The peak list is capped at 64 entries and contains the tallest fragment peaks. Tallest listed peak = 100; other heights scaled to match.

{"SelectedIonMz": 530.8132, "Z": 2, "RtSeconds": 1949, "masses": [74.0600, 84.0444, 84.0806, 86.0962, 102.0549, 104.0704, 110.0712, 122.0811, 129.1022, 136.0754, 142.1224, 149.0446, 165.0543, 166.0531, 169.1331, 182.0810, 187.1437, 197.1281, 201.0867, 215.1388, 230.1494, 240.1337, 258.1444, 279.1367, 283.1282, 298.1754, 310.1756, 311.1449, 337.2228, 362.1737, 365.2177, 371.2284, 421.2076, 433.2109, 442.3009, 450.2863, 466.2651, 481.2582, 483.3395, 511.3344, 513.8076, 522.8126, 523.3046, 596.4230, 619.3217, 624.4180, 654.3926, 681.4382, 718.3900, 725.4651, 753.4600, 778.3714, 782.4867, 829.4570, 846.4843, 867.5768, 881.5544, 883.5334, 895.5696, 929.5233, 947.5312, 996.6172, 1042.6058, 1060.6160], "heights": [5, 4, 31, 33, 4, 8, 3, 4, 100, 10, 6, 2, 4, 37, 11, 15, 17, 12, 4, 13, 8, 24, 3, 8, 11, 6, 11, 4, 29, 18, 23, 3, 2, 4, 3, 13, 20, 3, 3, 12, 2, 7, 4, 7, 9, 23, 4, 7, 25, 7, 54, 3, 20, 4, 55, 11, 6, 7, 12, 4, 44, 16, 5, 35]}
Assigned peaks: 74.0600 imm T | 84.0806 imm K-NH3 | 86.0962 imm L/I | 102.0549 y1-CH4SO | 166.0531 y1 | 187.1437 a2 | 197.1281 b2-H2O | 215.1388 b2 | 298.1754 y3-CH4SO | 362.1737 y3 | 442.3009 b4 | 619.3217 y5 | 654.3926 y6-CH4SO | 681.4382 b6-H2O | 718.3900 y6 | 782.4867 y7-CH4SO | 829.4570 y7-NH3 | 846.4843 y7 | 867.5768 a8 | 883.5334 y8-CH4SO | 895.5696 b8 | 929.5233 y8-H2O | 947.5312 y8 | 1060.6160 parent
Suggested sequence: ITKVRTPVM(+15.99) (99%)
PTMs: oxidation on M9 | Calculated monoisotopic mass: 1059.6111 Da | Precursor mass error: +0.7 ppm | Share of listed intensity explained: 46% | Cleavages seen: 6 of 8 | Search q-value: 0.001 | From protein: WD repeat-containing protein 43 (WDR43, Q15061) | Protein's organism: Homo sapiens | Neutral mass: 1059.612 Da | Residues the ladder does not order: R5-T6, P7-V8

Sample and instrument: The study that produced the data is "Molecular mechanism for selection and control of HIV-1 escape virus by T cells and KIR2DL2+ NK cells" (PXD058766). Species in the dataset: Homo sapiens and Human immunodeficiency virus 1. The study examines how HLA-C*12:02-restricted CD8+ T cells select an HIV-1 Pol escape mutant (PolV472A) and how KIR2DL2+ NK cells recognise cells infected with it. HLA class I immunopeptidomes were profiled from CD4.221-C*12:02 cells infected with wild-type NL4-3 or the PolV472A mutant virus, each sample split into odd and even HPLC fraction pools. Experimental condition: strain: CD4.221-C*12:02; material: B lymphoblastoid cells; treatment: HIV-1 NL4-3 infection; genotype: virus wild type; time: 3 days post infection; extract: HLA class I peptides (W6/32 immunoprecipitation); fraction: even fraction pool. The spectra come from peptides that were not subjected to protease digestion. Measured on Q Exactive HF.